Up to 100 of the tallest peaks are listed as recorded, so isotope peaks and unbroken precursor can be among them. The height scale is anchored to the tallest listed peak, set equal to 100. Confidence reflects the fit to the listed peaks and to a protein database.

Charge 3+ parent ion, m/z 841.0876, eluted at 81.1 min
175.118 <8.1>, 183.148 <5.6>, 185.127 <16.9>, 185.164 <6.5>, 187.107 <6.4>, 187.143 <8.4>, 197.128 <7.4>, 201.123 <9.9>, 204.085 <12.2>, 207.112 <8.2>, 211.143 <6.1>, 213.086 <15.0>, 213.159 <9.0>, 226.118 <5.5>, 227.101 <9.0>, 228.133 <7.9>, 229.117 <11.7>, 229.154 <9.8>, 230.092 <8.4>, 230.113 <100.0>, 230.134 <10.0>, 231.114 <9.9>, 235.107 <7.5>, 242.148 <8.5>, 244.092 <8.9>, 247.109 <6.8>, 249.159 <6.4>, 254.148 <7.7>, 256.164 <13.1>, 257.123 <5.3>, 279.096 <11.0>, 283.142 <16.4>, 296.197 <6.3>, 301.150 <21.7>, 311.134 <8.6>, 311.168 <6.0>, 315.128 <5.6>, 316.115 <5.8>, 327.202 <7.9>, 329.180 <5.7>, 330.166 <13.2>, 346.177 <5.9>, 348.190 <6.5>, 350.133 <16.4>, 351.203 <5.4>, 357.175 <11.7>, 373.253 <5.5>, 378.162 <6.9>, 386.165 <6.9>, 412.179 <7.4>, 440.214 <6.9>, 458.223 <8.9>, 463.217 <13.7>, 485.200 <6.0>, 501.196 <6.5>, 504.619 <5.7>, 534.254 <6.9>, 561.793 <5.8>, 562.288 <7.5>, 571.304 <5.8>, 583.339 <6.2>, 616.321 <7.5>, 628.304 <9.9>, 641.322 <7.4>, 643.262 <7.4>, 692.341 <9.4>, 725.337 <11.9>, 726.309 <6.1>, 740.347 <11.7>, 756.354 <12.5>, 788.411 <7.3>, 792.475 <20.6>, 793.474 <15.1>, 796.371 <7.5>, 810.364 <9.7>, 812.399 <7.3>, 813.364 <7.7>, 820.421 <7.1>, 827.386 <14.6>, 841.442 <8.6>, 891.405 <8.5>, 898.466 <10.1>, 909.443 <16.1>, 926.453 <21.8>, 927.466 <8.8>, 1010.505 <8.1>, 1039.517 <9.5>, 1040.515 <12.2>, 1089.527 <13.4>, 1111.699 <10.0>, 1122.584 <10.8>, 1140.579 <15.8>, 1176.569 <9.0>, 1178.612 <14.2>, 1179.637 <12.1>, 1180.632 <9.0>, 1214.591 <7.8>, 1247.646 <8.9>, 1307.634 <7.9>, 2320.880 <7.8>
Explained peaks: 230.113 is y2+ | 301.150 is y3+ | 185.127 is b2+ | 256.164 is b3+ | 327.202 is b4+ | 641.322 is b7+ | 756.354 is b8+ | 827.386 is b9+ | 926.453 is b10+ | 1140.579 is b12+ | 213.086 is y2-NH3+ | 810.364 is b9-NH3+ | 1122.584 is b12-H2O+ | 242.148 is int AGL | 244.092 is int DAG | 257.123 is int AAN | 315.128 is int ANE | 316.115 is int EAD | 330.166 is int TLD | 348.190 is int AYL | 350.133 is int YDA | 357.175 is int ADAV | 378.162 is int VYD | 386.165 is int AANE | 463.217 is int DAYL | 231.114 is y2+ isotope
Hits: {"AIAANEADAVTLDAGLVYDAYLAPN": 0.90}
Molecular formula: C112H173N27O39 | Calculated mass: 2520.2384 Da | Cleavages seen: 10 of 24 | Protein match: Serotransferrin (TF, P02787) | Residues: 70-94 | Organism: Homo sapiens | Peptide ends: one end was not made by the enzyme

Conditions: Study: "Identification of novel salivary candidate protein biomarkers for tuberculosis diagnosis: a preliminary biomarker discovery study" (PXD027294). Organism: Homo sapiens. Digest: trypsin. The peptide ions were fragmented by HCD; the mass spectrometer was Q Exactive.